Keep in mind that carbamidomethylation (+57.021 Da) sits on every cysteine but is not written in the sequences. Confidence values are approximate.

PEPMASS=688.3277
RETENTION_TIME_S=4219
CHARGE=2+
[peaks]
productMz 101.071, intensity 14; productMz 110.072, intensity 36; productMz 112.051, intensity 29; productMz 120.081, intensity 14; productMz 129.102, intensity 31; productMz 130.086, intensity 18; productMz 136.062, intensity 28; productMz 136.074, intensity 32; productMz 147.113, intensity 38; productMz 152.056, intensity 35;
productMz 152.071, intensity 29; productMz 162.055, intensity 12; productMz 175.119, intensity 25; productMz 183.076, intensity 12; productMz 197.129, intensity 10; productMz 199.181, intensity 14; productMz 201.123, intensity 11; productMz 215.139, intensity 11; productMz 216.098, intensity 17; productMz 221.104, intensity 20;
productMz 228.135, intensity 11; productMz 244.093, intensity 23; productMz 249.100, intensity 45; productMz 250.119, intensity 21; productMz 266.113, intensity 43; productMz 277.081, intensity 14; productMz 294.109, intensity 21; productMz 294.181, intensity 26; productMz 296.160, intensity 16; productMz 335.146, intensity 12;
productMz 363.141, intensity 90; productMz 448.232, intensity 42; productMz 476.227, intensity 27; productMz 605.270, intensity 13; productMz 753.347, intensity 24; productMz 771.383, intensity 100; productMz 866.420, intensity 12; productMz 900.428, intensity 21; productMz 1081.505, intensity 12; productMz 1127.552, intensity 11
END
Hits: {"(pyro)-QHNIEPPLCER": "99%"}
Mods: cyclisation to pyroglutamate on the N-terminus
Calculated mass: 1374.6350 Da
Explained intensity: 45%
Bond coverage: 5 of 10
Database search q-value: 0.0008
Order taken from the database: Q1-H2, P6-E10
Ion assignments: 175.119 is y1+ | 771.383 is y6+ | 900.428 is y7+ | 1127.552 is y9+ | 249.100 is b2+ | 363.141 is b3+ | 476.227 is b4+ | 605.270 is b5+ | 221.104 is a2+ | 335.146 is a3+ | 448.232 is a4+ | 101.071 is Q immonium | 110.072 is H immonium

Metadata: The study covers Caenorhabditis elegans and Homo sapiens. Enzyme used for proteolysis: trypsin. Instrument: Q Exactive HF (fragmentation by HCD).